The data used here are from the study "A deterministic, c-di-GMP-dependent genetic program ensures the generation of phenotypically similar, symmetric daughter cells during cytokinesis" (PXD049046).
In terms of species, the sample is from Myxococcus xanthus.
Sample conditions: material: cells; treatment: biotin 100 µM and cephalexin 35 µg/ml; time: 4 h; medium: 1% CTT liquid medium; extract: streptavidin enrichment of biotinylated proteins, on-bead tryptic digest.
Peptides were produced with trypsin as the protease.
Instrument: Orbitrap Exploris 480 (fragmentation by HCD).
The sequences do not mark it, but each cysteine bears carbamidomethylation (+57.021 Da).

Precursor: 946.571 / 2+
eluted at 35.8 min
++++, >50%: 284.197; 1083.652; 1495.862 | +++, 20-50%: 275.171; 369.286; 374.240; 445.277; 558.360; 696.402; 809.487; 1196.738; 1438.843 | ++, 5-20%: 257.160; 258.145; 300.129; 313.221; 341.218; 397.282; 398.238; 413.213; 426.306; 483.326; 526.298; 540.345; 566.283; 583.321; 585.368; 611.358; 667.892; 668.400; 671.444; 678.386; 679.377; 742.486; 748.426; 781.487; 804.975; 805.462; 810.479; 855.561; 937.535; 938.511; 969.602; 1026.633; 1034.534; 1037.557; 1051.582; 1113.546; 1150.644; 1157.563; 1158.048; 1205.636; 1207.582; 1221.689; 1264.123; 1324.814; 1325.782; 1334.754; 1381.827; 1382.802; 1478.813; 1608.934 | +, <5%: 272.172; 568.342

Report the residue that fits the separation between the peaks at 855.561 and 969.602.
The difference is 114.041, which corresponds to asparagine (N), residue mass 114.043.

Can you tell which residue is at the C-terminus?
Residue: lysine (K).

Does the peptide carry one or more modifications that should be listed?
No modifications to list.

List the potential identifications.
IGLIGGGQIGGNLALLAVQK [99%]

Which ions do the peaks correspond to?
275.171 y2; 374.240 y3; 445.277 y4; 558.360 y5; 671.444 y6; 742.486 y7; 855.561 y8; 969.602 y9; 1026.633 y10; 1083.652 y11; 1196.738 y12; 1324.814 y13; 1381.827 y14; 1438.843 y15; 1495.862 y16; 748.426 y16++; 1608.934 y17; 804.975 y17++; 284.197 b3; 397.282 b4; 568.342 b7; 696.402 b8; 809.487 b9; 1037.557 b12; 1150.644 b13; 1221.689 b14; 257.160 y2-H2O; 258.145 y2-NH3; 1478.813 y16-NH3; 678.386 b8-H2O; 679.377 b8-NH3; 369.286 a4; 300.129 int GGGQ; 341.218 int GLIG

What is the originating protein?
Malate dehydrogenase (mdh, Q6ZZC6), residues 9 to 28.

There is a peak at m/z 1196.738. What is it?
You are looking at y12 at m/z 1196.738, which corresponds to the last 12 residues (IGGNLALLAVQK), charge 1+.